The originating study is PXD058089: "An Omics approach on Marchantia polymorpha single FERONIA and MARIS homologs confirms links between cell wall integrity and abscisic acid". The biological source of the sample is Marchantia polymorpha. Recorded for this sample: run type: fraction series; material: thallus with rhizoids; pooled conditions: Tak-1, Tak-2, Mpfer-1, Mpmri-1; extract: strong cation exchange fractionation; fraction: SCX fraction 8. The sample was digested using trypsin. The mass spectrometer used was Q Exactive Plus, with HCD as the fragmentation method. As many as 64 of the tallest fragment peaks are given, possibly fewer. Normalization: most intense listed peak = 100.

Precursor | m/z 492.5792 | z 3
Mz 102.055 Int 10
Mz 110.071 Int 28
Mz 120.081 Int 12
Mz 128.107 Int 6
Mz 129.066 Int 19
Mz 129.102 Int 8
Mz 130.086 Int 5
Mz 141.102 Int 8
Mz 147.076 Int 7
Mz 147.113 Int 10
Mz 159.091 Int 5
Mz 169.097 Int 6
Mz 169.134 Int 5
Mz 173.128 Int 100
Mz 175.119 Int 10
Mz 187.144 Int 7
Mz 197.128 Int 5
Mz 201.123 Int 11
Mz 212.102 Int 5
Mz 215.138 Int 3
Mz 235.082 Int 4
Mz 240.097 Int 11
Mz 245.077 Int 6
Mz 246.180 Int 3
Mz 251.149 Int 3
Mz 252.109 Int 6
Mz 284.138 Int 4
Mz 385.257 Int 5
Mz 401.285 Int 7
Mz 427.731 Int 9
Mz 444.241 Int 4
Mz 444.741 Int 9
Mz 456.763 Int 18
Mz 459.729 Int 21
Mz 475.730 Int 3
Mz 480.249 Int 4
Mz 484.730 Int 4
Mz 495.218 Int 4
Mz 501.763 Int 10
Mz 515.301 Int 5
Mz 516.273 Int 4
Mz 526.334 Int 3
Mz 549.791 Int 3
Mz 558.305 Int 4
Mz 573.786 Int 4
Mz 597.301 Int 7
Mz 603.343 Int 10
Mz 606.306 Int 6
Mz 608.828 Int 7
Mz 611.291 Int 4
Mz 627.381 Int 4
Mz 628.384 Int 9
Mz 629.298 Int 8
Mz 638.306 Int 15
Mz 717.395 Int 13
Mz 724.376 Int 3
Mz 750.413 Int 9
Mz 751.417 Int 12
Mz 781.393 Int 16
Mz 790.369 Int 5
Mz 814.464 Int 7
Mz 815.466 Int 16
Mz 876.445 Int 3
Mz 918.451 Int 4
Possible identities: {"SIEDIHGLMSM[Oxidation]VK": "90%", "SIEDIHGLM[Oxidation]SMVK": "5%"}
Modified residues: oxidation on M11
Elemental formula: C62H106N16O21S2
Intensity explained: 51%
Fragment assignments, assuming the first: 102.055 is imm(E); 110.071 is imm(H); 129.102 is y1-H2O+; 130.086 is y1-NH3+; 147.113 is y1+; 173.128 is a2+; 201.123 is b2+; 245.077 is int. ED; 246.180 is y2+; 251.149 is int. IH; 427.731 is y8-CH4SO++; 459.729 is y8++; 480.249 is y4+; 495.218 is int. EDIH; 516.273 is y9++; 573.786 is y10++; 606.306 is y11-CH4SO++; 611.291 is y5+; 629.298 is y11-H2O++; 638.306 is y11++; 717.395 is y7-CH4SO+; 724.376 is y6+; 781.393 is y7+; 918.451 is y8+